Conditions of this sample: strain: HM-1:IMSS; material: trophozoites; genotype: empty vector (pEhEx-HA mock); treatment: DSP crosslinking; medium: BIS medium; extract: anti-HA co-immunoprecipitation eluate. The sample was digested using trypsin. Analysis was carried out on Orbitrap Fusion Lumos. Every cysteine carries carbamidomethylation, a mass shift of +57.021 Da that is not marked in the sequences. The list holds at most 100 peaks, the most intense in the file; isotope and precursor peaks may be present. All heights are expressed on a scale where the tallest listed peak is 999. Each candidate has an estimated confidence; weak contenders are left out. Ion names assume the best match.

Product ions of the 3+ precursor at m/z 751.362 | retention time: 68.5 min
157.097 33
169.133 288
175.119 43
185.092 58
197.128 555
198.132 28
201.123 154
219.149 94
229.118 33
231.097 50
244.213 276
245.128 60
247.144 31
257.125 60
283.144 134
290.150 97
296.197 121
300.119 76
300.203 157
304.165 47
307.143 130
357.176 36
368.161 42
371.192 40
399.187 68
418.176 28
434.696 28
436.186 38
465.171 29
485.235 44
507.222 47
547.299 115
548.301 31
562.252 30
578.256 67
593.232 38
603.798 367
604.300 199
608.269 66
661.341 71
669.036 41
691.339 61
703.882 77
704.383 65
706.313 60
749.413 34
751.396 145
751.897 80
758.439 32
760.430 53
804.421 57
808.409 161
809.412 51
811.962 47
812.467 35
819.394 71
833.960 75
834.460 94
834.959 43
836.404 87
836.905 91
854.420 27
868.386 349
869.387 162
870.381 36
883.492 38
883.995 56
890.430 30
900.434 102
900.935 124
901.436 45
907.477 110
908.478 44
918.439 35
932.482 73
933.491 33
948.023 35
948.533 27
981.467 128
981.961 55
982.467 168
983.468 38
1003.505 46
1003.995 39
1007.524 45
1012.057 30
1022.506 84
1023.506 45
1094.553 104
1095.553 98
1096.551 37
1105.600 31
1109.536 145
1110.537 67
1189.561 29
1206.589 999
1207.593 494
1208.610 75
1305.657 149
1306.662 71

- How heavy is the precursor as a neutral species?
  2251.064 Da, from (m/z − 1.00728) × 3.

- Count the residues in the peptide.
  20 residues.

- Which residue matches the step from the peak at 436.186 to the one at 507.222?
  Measured gap 71.036 versus residue mass 71.037: a match to alanine (A).

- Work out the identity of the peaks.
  {"307.143": "y2", "436.186": "y3", "507.222": "y4", "608.269": "y5", "868.386": "y7", "434.696": "y7++", "981.467": "y8", "1094.553": "y9", "836.404": "y14++", "900.434": "y16++", "290.150": "b3", "418.176": "y3-H2O", "836.905": "y14++ isotope", "869.387": "y7 isotope", "900.935": "y16++ isotope", "901.436": "y16++ 2nd isotope", "1095.553": "y9 isotope", "1096.551": "y9 2nd isotope"}

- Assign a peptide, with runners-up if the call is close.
  AAFYGAPDDHLIIPYTAECK
Confidence in the match: 0.99
Probably co-isolated: VPVPSDVFNPQFR/2 at m/z 751.39, with y1 175.119, b2 197.128, b3 296.197, y4 547.299, y5 661.341, y6 808.409, y7 907.477, y8 1022.506, y9 1109.536, y10 1206.589, y11 1305.657